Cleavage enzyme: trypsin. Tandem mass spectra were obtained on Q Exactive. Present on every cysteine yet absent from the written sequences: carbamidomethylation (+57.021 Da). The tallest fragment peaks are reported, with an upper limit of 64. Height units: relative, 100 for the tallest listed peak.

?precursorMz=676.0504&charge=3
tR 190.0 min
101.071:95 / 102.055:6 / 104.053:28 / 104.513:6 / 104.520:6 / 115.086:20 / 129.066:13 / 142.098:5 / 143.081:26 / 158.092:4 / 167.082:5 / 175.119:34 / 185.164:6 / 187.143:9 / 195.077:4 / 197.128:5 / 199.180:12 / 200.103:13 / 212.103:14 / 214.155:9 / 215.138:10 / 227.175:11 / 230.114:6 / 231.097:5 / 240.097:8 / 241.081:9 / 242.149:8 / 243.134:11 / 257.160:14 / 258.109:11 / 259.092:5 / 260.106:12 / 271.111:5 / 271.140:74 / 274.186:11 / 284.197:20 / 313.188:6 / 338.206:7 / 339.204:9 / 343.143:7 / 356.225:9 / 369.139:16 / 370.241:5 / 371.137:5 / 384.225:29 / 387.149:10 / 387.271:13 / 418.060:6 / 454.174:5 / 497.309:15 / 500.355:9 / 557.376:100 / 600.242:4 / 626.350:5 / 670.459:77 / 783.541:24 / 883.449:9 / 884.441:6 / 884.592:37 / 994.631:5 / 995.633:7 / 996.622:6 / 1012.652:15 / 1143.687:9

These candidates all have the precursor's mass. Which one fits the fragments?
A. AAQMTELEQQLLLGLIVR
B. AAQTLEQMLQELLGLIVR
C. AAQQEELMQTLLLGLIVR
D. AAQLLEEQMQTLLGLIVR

It is D, AAQLLEEQMQTLLGLIVR.

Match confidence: very strong
Explained peaks: y5+ = 557.376, imm Q = 101.071, y6+ = 670.459, b3+ = 271.140, y8+ = 884.592, y1+ = 175.119, b4+ = 384.225, imm M = 104.053, b2+ = 143.081, y7+ = 783.541, LLG internal = 284.197, a2+ = 115.086, EEQ-H2O internal = 369.139, b5+ = 497.309, y9+ = 1012.652, QT-H2O internal = 212.103, y2-NH3+ = 257.160, y3+ = 387.271, AQ internal = 200.103, QM internal = 260.106, LL-CO internal = 199.180, y2+ = 274.186, LL internal = 227.175, EQ internal = 258.109, LE internal = 243.134, EEQ internal = 387.149, TL internal = 215.138, EE-H2O internal = 241.081, y4+ = 500.355, TL-CO internal = 187.143, b8+ = 883.449, y10+ = 1143.687, QL-CO internal = 214.155, QL internal = 242.149, EQ-H2O internal = 240.097, AQL internal = 313.188, QT internal = 230.114, imm E = 102.055, y9-H2O+ = 994.631, EE internal = 259.092, y3-NH3+ = 370.241, b6+ = 626.350, TL-H2O internal = 197.128, EE-CO internal = 231.097, y1-NH3+ = 158.092